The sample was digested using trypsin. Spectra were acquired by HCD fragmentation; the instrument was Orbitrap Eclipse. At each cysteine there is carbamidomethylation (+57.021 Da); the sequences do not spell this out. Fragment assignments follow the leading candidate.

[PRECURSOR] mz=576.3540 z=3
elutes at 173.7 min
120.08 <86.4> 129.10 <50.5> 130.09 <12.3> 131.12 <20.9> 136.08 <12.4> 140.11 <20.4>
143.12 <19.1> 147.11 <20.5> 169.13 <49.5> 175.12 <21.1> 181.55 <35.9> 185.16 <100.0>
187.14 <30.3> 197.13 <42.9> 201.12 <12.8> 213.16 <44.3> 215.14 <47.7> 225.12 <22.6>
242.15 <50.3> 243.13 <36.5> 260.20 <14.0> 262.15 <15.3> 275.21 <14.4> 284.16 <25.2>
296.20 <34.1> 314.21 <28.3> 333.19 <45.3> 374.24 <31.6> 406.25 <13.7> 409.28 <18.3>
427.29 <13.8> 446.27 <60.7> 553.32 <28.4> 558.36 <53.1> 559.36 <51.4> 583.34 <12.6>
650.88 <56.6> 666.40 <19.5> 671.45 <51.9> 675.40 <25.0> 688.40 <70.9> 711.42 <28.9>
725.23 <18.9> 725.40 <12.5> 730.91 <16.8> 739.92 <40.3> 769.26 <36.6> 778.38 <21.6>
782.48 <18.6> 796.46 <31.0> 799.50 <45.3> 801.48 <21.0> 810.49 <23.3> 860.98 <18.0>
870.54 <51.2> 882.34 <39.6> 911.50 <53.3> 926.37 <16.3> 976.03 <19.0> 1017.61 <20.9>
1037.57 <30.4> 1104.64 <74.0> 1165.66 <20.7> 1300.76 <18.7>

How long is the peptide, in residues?
A total of 15 residues.

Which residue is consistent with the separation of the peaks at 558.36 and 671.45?
The gap comes to 113.09. The residue that fits is leucine or isoleucine (L/I), residue mass 113.08.

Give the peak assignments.
120.08: imm F
129.10: y(1)-H2O
130.09: y(1)-NH3
147.11: y(1)
185.16: a(2)
213.16: b(2)
260.20: y(2)
284.16: int. PVS
296.20: b(3)-H2O
314.21: b(3)
374.24: y(3)
409.28: b(4)-H2O
427.29: b(4)
558.36: y(4)
650.88: y(11) 2+
671.45: y(5)
782.48: y(6)-NH3
799.50: y(6)
870.54: y(7)
1017.61: y(8)
1104.64: y(9)
1300.76: y(11)

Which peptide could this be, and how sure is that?
LVTLPVSFAQLK[Propionyl]NLK
Match probability: 0.90

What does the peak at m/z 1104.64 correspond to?
The signal at m/z 1104.64 is annotated y(9): the last 9 residues (SFAQLKNLK), charge 1+.

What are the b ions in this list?
b2, b3 and b4.